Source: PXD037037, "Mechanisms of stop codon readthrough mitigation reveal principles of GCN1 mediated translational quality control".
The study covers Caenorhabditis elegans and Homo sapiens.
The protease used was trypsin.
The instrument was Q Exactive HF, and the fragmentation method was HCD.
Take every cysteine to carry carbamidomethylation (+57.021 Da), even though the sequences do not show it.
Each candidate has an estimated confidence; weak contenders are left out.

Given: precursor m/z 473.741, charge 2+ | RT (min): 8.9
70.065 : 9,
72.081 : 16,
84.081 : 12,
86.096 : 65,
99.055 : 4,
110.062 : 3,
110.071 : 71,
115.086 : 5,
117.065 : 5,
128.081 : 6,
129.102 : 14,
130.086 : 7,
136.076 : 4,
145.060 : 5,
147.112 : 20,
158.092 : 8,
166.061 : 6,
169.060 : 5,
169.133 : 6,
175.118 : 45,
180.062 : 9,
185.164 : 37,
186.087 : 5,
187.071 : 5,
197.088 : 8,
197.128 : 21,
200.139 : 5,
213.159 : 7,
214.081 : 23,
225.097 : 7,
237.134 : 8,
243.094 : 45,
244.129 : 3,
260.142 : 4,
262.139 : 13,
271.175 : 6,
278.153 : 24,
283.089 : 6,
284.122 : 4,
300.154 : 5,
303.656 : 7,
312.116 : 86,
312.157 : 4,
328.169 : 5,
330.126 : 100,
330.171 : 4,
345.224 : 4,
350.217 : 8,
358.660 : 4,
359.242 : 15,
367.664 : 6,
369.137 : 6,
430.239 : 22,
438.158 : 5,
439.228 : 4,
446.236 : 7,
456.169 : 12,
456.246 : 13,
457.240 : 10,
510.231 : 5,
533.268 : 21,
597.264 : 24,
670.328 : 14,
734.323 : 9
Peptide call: IVHSSM[Oxidation]TR
Probability correct: 0.99
Monoisotopic mass: 945.4702 Da
Intensity explained: 36%
Backbone bonds with an ion: 4 of 7
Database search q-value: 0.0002
Organism: Homo sapiens
Fragment annotation: immonium V (72.081), immonium L/I (86.096), immonium H (110.071), y1-NH3 (158.092), y1 (175.118), a2 (185.164), b2 (213.159), b3 (350.217), y6-H2O++ (358.660), y6++ (367.664), y4-CH4SO (446.236), y4 (510.231), y5-CH4SO (533.268), y5 (597.264), y6-CH4SO (670.328), y6 (734.323)